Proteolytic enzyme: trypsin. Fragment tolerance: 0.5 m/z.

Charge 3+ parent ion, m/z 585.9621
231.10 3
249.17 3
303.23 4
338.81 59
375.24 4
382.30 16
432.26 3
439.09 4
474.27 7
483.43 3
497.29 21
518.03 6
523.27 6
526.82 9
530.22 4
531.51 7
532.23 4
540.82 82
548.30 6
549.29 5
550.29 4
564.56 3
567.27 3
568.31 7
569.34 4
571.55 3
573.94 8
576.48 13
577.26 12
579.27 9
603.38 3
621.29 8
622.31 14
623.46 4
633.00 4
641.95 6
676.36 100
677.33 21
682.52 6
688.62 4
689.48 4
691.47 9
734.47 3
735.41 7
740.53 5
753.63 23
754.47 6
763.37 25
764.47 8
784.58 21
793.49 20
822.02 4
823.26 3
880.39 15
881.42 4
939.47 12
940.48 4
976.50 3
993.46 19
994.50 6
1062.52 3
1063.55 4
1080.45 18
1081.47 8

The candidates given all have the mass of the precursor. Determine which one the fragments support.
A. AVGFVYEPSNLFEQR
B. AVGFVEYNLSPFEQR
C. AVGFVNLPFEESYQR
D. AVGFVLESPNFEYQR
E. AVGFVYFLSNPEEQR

Best fit: B
A count of matched b and y ions gives 9 for A, 18 for B, 8 for C, 7 for D and 9 for E.

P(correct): 0.99
Peak identities: 303.23 (y2), 338.81 (y5++), 375.24 (b4), 382.30 (y6++), 432.26 (y3), 474.27 (b5), 497.29 (b9++), 540.82 (b10++), 579.27 (y4), 603.38 (b6), 641.95 (y10++), 676.36 (y5), 677.33 (y5 M+1), 691.47 (y11++), 763.37 (y6), 764.47 (y6 M+1), 784.58 (y13-H2O++), 793.49 (y13++), 880.39 (b8), 881.42 (b8 M+1), 976.50 (b9-NH3), 993.46 (b9), 994.50 (b9 M+1), 1062.52 (b10-H2O), 1080.45 (b10), 1081.47 (b10 M+1)